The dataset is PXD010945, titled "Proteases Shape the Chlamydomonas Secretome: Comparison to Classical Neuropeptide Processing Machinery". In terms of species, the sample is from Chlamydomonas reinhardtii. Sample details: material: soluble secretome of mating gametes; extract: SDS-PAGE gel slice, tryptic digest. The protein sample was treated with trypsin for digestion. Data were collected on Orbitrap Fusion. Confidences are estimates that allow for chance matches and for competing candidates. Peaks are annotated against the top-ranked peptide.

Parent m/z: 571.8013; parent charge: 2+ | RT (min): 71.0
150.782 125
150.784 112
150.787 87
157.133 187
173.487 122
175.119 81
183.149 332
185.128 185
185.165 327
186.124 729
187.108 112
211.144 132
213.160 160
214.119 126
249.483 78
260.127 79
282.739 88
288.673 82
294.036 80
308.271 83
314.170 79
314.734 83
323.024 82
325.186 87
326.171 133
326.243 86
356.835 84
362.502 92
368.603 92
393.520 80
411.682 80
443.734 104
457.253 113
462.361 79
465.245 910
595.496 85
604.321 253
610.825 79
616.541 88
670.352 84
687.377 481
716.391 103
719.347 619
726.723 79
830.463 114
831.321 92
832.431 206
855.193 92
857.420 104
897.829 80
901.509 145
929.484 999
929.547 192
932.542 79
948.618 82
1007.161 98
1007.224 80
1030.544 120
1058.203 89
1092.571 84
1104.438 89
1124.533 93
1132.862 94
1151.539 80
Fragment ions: y1+ = 175.119 | a2+ = 186.124 | b2+ = 214.119 | int(PID) = 326.171 | y4+ = 457.253 | y8++ = 465.245 | y5+ = 604.321 | y6+ = 719.347 | y7+ = 832.431 | y8+ = 929.484
What it could be:
1) NVPIDFANPR, very high
Modifications: none
Molecular formula: C51H79N15O15
Explained intensity: 40%
Cleavages seen: 6 of 9
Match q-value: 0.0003
Order taken from the database: N1-V2, A7-P9